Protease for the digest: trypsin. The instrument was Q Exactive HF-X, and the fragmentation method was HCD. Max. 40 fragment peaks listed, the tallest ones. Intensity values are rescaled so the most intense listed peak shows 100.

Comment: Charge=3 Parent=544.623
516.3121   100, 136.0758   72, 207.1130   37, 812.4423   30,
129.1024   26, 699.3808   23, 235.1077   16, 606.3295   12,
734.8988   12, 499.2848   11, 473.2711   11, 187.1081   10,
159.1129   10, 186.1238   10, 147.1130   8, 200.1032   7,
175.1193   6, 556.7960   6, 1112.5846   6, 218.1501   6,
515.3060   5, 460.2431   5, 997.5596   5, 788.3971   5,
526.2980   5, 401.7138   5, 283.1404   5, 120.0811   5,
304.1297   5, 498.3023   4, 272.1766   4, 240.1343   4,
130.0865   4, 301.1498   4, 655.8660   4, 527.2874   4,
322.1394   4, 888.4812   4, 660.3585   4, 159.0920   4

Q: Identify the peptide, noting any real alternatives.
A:
* YASVVDGKPERPWK | 0.99

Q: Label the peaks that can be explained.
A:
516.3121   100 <?>, 136.0758   72 <Imm-Y>, 207.1130   37 <a(2)>, 812.4423   30 <y(6)>,
129.1024   26 <y(1)-H2O>, 699.3808   23 <y(12)^2>, 235.1077   16 <b(2)>, 606.3295   12 <y(10)^2>,
734.8988   12 <y(13)^2>, 499.2848   11 <y(8)^2>, 473.2711   11 <?>, 187.1081   10 <int. SV>,
159.1129   10 <int. SV-CO>, 186.1238   10 <int. GK>, 147.1130   8 <y(1)>, 200.1032   7 <?>,
175.1193   6 <?>, 556.7960   6 <y(9)^2>, 1112.5846   6 <y(9)>, 218.1501   6 <?>,
515.3060   5 <?>, 460.2431   5 <?>, 997.5596   5 <y(8)>, 788.3971   5 <?>,
526.2980   5 <?>, 401.7138   5 <?>, 283.1404   5 <?>, 120.0811   5 <?>,
304.1297   5 <b(3)-H2O>, 498.3023   4 <?>, 272.1766   4 <?>, 240.1343   4 <?>,
130.0865   4 <y(1)-NH3>, 301.1498   4 <int. DGK>, 655.8660   4 <y(11)^2>, 527.2874   4 <?>,
322.1394   4 <b(3)>, 888.4812   4 <?>, 660.3585   4 <?>, 159.0920   4 <Imm-W>

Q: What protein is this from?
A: Corrinoid adenosyltransferase MMAB (Esi_0186_0010, D8LH13), residues 246 to 259.

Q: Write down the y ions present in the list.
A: y1, y6, y8, y9, y10, y11, y12 and y13.